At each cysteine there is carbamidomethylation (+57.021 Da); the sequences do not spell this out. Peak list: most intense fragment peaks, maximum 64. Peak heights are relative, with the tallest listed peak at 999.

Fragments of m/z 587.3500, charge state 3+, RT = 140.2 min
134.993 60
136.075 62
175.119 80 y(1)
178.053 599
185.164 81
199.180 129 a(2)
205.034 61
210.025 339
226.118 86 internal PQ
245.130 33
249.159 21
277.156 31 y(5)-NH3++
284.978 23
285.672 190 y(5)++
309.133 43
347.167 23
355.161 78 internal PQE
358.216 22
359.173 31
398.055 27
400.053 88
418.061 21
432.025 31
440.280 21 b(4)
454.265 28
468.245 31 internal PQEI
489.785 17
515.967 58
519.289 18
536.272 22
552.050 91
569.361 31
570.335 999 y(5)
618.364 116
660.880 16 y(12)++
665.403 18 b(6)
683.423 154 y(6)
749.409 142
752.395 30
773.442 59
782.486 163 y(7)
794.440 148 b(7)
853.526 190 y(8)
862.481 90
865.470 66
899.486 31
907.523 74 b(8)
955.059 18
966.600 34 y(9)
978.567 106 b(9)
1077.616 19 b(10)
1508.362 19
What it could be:
1) LLVNPQEIAVIPQGIR, 0.99
Modifications: none | Molecular formula: C80H138N22O22 | Calculated monoisotopic mass: 1759.0356 Da | Precursor error: -4.2 ppm
Likely co-fragmented peptide: KLDVLSNELMINMLK, 3+, precursor 587.66. Ions: 569.361 is b(5), 618.364 is y(5), 749.409 is y(6), 899.486 is b(8)

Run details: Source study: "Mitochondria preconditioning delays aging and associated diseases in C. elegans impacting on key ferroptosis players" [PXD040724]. The analysed material came from Caenorhabditis elegans. The sample: material: whole worms; extract: tryptic digest of worm lysate. Proteins were proteolysed with trypsin. The instrument was Q Exactive.